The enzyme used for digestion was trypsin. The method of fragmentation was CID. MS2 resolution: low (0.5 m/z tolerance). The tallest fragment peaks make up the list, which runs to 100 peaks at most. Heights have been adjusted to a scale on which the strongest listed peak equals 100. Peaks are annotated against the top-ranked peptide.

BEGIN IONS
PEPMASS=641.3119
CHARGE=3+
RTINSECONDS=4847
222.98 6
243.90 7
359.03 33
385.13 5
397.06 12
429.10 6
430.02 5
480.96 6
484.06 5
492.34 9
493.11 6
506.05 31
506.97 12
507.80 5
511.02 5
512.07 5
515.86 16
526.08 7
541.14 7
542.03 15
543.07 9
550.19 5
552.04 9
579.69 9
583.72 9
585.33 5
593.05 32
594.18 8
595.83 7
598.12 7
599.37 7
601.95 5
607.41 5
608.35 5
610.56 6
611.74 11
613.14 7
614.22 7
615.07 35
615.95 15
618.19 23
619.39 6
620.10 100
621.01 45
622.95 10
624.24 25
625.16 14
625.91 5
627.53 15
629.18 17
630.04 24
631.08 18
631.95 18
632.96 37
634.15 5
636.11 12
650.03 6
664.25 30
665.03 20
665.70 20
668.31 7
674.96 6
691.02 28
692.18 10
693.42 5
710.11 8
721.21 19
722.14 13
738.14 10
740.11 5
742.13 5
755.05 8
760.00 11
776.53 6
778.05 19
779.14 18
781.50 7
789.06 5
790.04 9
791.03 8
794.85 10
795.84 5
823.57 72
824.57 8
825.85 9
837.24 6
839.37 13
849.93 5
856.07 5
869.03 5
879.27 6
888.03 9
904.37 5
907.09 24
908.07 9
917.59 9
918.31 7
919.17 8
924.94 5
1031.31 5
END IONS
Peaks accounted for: y8(2+) (542.03); b9(2+) (552.04); y9(2+) (615.07); b10(2+) (632.96); y12(2+) (794.85); y13(2+) (823.57); y14(2+) (888.03)
Suggested sequence: M[+15.9949]EGFLVFDFYHLYPK
Est. probability: 0.90
Elemental formula: C95H128N18O23S
Matched intensity: 15%
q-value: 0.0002